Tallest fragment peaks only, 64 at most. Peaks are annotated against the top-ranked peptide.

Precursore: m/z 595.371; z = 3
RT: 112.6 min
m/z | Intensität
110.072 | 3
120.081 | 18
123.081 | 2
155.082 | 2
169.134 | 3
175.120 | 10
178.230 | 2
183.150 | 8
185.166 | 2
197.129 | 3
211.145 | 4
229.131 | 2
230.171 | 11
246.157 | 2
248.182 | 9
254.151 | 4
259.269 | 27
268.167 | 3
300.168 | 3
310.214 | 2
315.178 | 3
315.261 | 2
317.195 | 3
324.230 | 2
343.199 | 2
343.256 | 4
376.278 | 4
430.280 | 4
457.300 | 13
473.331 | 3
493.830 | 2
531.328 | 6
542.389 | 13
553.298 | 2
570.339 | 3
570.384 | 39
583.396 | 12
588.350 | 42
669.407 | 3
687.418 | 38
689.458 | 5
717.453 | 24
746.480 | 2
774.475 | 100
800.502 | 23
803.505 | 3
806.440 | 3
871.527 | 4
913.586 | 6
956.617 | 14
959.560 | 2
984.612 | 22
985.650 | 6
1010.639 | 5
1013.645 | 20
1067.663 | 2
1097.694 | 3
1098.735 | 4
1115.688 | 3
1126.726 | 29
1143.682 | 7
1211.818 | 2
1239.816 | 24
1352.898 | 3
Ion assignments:
175.12,y1 +R
246.16,y2 +A
317.20,y3 +A
430.28,y4 +L
531.33,y5 +T
588.35,y6 +G
687.42,y7 +V
800.50,y8 +L
913.59,y9 +L
1010.64,y10 +P
1067.66,y11 +G
343.26,b1 +[+229.1629]-I
457.30,b3 +GG
570.38,b4 +I
717.45,b5 +F
774.48,b6 +G
871.53,b7 +P
984.61,b8 +L
1097.69,b9 +L
229.13,y2-NH3
300.17,y3-NH3
570.34,y6-H2O
669.41,y7-H2O
315.26,a1
542.39,a4
689.46,a5
746.48,a6
956.62,a8
155.08,internal GP
183.15,internal PL-CO
211.15,internal PL
268.17,internal GPL
324.23,internal PLL
343.20,internal GTLA
120.08,immonium F
230.17,intact tag
Peptide: [+229.1629]-IGGIFGPLLVGTLAAR
Match probability: 0.99
Modified residues: a TMT 6/10/11-plex tag on the N-terminus | Calculated monoisotopic mass: 1783.0923 Da | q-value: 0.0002 | From protein: Putative niacin/nicotinamide transporter NiaP (niaP, O34691) | Taxon: Bacillus subtilis | Measured neutral mass: 1783.091 Da

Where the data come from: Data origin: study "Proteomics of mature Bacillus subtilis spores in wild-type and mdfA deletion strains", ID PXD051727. Organism: Bacillus subtilis PY79. Recorded for this sample: strain: PY79; material: mature spores; extract: high pH reversed-phase peptide fraction; fraction: 8. Protease: trypsin. Mass spectrometer used: Orbitrap Fusion.